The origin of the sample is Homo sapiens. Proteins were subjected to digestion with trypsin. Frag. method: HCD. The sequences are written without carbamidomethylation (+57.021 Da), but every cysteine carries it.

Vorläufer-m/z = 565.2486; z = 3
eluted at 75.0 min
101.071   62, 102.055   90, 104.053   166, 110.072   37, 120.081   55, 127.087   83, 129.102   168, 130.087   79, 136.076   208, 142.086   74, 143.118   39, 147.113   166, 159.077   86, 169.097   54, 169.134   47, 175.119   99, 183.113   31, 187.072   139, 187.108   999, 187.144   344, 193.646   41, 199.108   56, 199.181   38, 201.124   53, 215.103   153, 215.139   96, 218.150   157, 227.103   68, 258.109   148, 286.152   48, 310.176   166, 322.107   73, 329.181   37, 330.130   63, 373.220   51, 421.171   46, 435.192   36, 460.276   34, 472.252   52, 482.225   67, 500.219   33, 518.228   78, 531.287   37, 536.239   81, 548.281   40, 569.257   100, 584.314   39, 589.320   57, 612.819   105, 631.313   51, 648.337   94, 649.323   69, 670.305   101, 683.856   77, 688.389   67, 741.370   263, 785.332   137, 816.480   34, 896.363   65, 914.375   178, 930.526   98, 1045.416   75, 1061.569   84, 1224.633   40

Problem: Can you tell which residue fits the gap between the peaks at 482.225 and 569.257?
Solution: Taking the difference yields 87.032, in agreement with serine (S), residue mass 87.032.

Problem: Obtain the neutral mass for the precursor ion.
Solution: (m/z − 1.00728) × 3 = 1692.724 Da.

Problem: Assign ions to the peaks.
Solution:
147.113 y1 +K
310.176 y2 +Y
482.225 y4 +GD
569.257 y5 +S
670.305 y6 +T
785.332 y7 +D
914.375 y8 +E
1045.416 y9 +M
215.139 b2 +TL
536.239 b5 +SSM[Oxidation]
649.323 b6 +I
129.102 y1-H2O
130.087 y1-NH3
896.363 y8-H2O
518.228 b5-H2O
631.313 b6-H2O
187.144 a2
322.107 internal SSM[Oxidation]
435.192 internal LSSM[Oxidation]
102.055 imm. E
104.053 imm. M
136.076 imm. Y

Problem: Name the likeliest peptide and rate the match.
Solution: TLSSM[Oxidation]IMEDTSGDYK
Conf.: 0.99